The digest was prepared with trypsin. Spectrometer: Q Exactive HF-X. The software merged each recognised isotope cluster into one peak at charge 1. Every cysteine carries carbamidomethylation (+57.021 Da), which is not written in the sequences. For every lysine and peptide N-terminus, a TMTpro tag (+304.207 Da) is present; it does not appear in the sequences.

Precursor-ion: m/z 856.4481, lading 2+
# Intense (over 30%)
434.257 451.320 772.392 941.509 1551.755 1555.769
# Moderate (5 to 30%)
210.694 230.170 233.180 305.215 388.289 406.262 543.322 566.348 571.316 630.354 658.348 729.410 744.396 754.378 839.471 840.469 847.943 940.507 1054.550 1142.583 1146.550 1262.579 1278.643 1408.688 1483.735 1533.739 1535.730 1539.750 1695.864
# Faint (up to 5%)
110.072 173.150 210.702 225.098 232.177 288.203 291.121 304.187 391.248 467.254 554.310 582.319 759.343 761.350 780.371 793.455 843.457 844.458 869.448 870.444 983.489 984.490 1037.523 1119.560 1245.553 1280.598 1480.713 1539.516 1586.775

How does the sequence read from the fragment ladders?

Precursor m/z 856.4481, charge 2+, neutral mass 1710.882 Da.

y series, reading in from the C-terminus, initial value water plus a proton (19.018):
y1 451.320: +432.302 = K(+304.21)
y2 566.348: +115.028 = D
y3 729.410: +163.062 = Y
y4 843.457: +114.047 = N
y5 940.507: +97.050 = P
y6 1054.550: +114.043 = N
y8 1278.643: +224.093 = a gap consistent with H + S
Beyond the last y ion, up to the whole peptide (MH+): 433.25 = E with the terminal +304.21

For the b series, read from the N-terminus and start from a proton (1.007):
b1 434.257: +433.250 = E with the terminal +304.21
b2 571.316: +137.059 = H
b3 658.348: +87.032 = S
b4 772.392: +114.044 = N
b5 869.448: +97.056 = P
b6 983.489: +114.041 = N
b7 1146.550: +163.061 = Y
Interval from the last b ion to the full peptide (MH+ less H2O): 547.33 = a gap consistent with D + K(+304.21)

Peptide: EHSNPNYDK | calculated mass: 1710.882 Da.

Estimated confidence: firm
Interpreted peaks: immonium H = 110.07, whole tag = 305.22, a1 = 406.26, b1 = 434.26, y1 = 451.32, a2 = 543.32, y2 = 566.35, b2 = 571.32, a3 = 630.35, b3 = 658.35, y3 = 729.41, a4 = 744.40, b4-H2O = 754.38, b4 = 772.39, y4 = 843.46, parent-NH3(2+) = 847.94, b5 = 869.45, y5 = 940.51, b6 = 983.49, b6 M+1 = 984.49, y6-NH3 = 1037.52, y6 = 1054.55, b7 = 1146.55, y8 = 1278.64